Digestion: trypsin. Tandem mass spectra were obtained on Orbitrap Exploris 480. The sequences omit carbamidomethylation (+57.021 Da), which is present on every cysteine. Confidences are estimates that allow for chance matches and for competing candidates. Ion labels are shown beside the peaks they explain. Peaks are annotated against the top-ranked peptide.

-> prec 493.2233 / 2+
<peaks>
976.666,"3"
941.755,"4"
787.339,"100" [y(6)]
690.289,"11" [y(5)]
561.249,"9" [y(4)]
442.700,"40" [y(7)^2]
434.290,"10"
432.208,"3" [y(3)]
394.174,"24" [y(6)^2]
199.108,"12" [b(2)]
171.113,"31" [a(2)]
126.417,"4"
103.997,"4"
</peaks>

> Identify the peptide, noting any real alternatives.
1) TPPEECPR: high

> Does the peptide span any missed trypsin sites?
Zero.

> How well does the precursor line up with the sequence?
By calculation the m/z is 493.2240, which means an error of -1.5 ppm.